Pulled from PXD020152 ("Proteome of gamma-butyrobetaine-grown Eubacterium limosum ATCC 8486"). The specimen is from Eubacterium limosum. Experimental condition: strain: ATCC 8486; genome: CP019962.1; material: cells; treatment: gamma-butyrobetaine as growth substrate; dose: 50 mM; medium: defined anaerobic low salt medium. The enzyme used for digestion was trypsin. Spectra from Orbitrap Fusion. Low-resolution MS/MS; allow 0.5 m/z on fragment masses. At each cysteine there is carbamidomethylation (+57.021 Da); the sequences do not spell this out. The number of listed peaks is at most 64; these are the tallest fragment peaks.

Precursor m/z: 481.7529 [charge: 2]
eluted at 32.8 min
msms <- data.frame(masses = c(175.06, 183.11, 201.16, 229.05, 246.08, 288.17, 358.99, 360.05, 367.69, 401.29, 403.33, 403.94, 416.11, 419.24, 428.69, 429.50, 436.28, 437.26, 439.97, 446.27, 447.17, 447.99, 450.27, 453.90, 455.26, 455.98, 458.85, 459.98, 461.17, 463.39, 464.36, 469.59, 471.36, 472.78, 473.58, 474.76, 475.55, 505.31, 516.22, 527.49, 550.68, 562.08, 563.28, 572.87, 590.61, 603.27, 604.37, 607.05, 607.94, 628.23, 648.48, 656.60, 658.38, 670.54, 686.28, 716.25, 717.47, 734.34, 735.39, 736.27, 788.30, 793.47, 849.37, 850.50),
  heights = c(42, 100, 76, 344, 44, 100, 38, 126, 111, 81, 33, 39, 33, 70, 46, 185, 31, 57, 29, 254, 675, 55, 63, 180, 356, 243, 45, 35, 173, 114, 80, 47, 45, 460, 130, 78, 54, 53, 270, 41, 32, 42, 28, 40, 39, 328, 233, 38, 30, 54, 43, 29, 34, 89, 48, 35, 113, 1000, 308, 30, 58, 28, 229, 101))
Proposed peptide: IDMSDLLR
Certainty: very high
Could also be: -
PTMs: none; Monoisotopic mass: 961.4903 Da; Intensity explained: 55%; Cleavages seen: 7 of 7; Residues whose order the peaks leave open: none
Peak assignments:
y(1)	175.06
a(2)	201.16
b(2)	229.05
y(2)	288.17
b(3)	360.05
y(6)++	367.69
y(3)	401.29
b(4)	447.17
b(4) M+1	447.99
p-H2O++	472.78
y(4)	516.22
b(5)	562.08
y(5)	603.27
y(6)-H2O	716.25
y(6)	734.34
y(6) M+1	735.39
b(7)	788.30
y(7)	849.37
y(7) M+1	850.50